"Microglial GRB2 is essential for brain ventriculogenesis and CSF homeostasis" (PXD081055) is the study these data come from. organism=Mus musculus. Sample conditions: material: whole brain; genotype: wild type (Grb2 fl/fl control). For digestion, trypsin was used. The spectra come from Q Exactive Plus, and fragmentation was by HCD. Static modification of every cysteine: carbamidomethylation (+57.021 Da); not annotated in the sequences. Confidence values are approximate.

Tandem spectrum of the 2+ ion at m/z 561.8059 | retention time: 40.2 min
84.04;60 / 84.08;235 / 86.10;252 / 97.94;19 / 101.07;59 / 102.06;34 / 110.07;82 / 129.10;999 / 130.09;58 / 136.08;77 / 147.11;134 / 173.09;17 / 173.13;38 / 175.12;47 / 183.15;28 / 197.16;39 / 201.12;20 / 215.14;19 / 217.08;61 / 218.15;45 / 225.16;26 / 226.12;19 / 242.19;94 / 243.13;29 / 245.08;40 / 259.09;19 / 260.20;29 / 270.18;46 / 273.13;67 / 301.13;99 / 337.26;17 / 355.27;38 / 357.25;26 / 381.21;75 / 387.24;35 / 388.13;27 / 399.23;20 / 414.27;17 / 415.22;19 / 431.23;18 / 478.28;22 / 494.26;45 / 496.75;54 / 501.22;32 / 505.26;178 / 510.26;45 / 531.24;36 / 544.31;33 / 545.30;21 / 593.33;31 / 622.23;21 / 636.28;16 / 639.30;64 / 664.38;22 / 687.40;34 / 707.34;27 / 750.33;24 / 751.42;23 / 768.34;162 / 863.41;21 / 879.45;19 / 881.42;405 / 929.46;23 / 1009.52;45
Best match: IKIEEEYAK
Conf.: 99%
Modifications: none; Theoretical neutral mass: 1121.5968 Da; Error: +0.4 ppm; Bond coverage: 8 of 8; From protein: Growth arrest-specific protein 7 (Gas7, Q60780); Location: 190-198
Fragment matches: 84.04: E-H2O immonium | 84.08: K-NH3 immonium | 86.10: L/I immonium | 102.06: E immonium | 129.10: y1-H2O | 130.09: y1-NH3 | 136.08: Y immonium | 147.11: y1 | 201.12: y2-NH3 | 215.14: int IE-CO | 218.15: y2 | 225.16: b2-NH3 | 242.19: b2 | 243.13: int IE | 259.09: int EE | 337.26: b3-H2O | 355.27: b3 | 381.21: y3 | 388.13: int EEE | 496.75: y8-NH3²⁺ | 501.22: int IEEE | 505.26: y8²⁺ | 510.26: y4 | 639.30: y5 | 750.33: y6-H2O | 768.34: y6 | 863.41: y7-H2O | 881.42: y7 | 1009.52: y8